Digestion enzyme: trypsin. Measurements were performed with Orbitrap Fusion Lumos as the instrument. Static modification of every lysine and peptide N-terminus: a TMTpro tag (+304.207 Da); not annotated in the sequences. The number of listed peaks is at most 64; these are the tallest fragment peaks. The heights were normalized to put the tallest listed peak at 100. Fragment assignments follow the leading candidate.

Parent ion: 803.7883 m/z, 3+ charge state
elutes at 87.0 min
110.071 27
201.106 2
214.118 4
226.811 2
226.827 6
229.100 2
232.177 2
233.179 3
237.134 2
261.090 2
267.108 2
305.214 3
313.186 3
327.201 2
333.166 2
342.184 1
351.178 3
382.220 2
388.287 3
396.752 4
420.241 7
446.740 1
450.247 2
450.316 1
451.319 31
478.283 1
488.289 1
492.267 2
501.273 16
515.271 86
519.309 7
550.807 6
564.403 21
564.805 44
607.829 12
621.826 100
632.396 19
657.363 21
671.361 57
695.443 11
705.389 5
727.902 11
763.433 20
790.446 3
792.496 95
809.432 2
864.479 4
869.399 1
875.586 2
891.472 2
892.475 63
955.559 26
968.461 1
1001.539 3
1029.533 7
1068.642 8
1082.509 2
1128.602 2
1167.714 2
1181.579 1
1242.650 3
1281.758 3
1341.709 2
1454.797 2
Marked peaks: 451.319 = y1, 564.403 = y2, 695.443 = y3, 792.496 = y4, 396.752 = y4(2+), 955.559 = y5, 478.283 = y5(2+), 1068.642 = y6, 1167.714 = y7, 1281.758 = y8, 420.241 = b1, 519.309 = b2, 632.396 = b3, 763.433 = b4, 892.475 = b5, 1029.533 = b6, 515.271 = b6(2+), 1128.602 = b7, 564.805 = b7(2+), 1242.650 = b8, 621.826 = b8(2+), 1341.709 = b9, 671.361 = b9(2+), 1454.797 = b10, 727.902 = b10(2+), 809.432 = b11(2+), 864.479 = a5, 1001.539 = a6, 201.106 = int. PM-CO, 214.118 = int. VN, 229.100 = int. PM, 237.134 = int. HV, 261.090 = int. ME, 267.108 = int. EH, 313.186 = int. VNV, 327.201 = int. NVL, 342.184 = int. PML, 351.178 = int. HVN, 450.247 = int. HVNV, 110.071 = immonium H, 305.214 = whole tag
Possible peptides:
* DVLMEHVNVLYPMLK, 99%
Mods: only the fixed ones | Molecular formula: C98[13C]14H183N21[15N]4O28S2 | Precursor neutral mass: 2408.343 Da | Order not shown by the fragments: none